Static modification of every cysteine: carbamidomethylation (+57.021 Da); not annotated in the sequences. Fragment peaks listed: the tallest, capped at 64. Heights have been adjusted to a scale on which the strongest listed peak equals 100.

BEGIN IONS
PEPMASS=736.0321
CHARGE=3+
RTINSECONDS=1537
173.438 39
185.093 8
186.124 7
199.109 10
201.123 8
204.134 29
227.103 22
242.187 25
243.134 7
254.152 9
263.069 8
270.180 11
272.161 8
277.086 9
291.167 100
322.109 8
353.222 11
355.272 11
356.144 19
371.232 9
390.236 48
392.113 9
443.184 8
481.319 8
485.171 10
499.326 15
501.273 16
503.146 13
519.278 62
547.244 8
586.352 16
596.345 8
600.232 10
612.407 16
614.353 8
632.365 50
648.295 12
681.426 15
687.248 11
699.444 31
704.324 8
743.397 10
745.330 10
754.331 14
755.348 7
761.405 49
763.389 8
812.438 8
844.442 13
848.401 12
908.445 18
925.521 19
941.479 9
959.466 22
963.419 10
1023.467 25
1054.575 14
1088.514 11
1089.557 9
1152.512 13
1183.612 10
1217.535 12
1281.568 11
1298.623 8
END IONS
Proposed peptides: {"IKIGTVSPEEEDM[+15.9949]EIEVSGK": "high, 99%"}
Mods: oxidation on M13
Error: +1.0 ppm
Matched intensity: 74%
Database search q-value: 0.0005
Protein: Cell shape-determining protein MreB (ppx, D5RDX3)
Position in protein: 224-243
Protein's organism: Fusobacterium nucleatum
Order not fixed by the main ion series: I1-K2, G4-V6, P8-E9, G19-K20
Interpreted peaks: 291.167 -> y3+; 519.278 -> y5+; 632.365 -> y6+; 761.405 -> y7+; 390.236 -> y4+; 699.444 -> b7+; 204.134 -> y2+; 1023.467 -> y9+; 242.187 -> b2+; 959.466 -> y9-CH4SO+; 227.103 -> internal PE; 356.144 -> internal PEE; 925.521 -> b9+; 908.445 -> y8+; 612.407 -> b6+; 501.273 -> y5-H2O+; 681.426 -> b7-H2O+; 1054.575 -> b10+; 754.331 -> y13++; 844.442 -> y8-CH4SO+; 1152.512 -> y10+; 355.272 -> b3+; 1281.568 -> y11+; 1088.514 -> y10-CH4SO+; 199.109 -> internal PE-CO; 743.397 -> y7-H2O+; 1183.612 -> b11+; 745.330 -> y13-H2O++; 392.113 -> internal EDM[+15.9949]; 371.232 -> internal IGTV; 254.152 -> internal IGT-H2O; 277.086 -> internal M[+15.9949]E; 614.353 -> y6-H2O+; 201.123 -> internal TV; 272.161 -> internal IGT; 185.093 -> internal SP; 263.069 -> internal DM[+15.9949]; 243.134 -> internal EI; 186.124 -> y2-H2O+

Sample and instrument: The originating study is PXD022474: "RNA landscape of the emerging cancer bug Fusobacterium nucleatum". The origin of the sample is Fusobacterium nucleatum subsp. nucleatum ATCC 23726. Recorded for this sample: strain: ATCC 23726. Proteins were proteolysed with trypsin. Instrument = Orbitrap Fusion; fragmentation = HCD.